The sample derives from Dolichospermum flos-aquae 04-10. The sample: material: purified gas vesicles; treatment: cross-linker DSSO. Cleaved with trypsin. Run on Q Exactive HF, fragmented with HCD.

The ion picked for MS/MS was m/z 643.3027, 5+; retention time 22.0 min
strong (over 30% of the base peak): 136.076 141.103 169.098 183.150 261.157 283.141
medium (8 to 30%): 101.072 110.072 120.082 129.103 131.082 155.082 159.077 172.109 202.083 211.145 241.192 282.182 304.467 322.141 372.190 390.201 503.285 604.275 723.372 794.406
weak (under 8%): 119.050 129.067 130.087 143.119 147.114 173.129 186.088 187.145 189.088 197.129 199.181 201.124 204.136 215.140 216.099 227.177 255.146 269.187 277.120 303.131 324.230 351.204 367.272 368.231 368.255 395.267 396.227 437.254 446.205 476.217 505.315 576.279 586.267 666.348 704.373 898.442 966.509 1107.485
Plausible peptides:
1. APILSDSSCKSAYPGQITSNM[+15.9949]FCAGYLEGGK via the M+1 peak (prob. 70%)
2. APILSDSSCKSAYPGQITSN[+0.9840]M[+15.9949]FCAGYLEGGK (prob. 10%)
3. APILSDSSCKSAYP[+15.9949]GQITSNMFCAGYLEGGK via the M+1 peak (prob. 5%)
4. anything else (prob. 15%)
Source protein: Serine protease 1 (PRSS1, P00760)
Location: 163-193
Taxon: Bos taurus
Observed mass: 3211.477 Da (M+1 peak)
Fragment assignments (best match): y1 +K 147.11, y2 +G 204.14, y3 +G 261.16, y3++ 131.08, y4 +E 390.20, y5 +L 503.29, y6 +Y 666.35, y7 +G 723.37, y8 +A 794.41, b2 +AP 169.10, b3 +I 282.18, b4 +L 395.27, y1-H2O 129.10, y1-NH3 130.09, y4-H2O 372.19, a2 141.10, a4 367.27, AG internal 129.07, PG internal 155.08, SA internal 159.08, LS-CO internal 173.13, PI-CO internal 183.15, GQ internal 186.09, IT-CO internal 187.15, TS internal 189.09, IT-H2O internal 197.13, IL-CO internal 199.18, LS internal 201.12, SN internal 202.08, PI internal 211.15, IT internal 215.14, IL internal 227.18, PGQ internal 283.14, TSN internal 303.13, SAY internal 322.14, PIL internal 324.23, PGQI internal 396.23, YPGQ internal 446.21, immonium Q 101.07, immonium F 120.08, immonium Y 136.08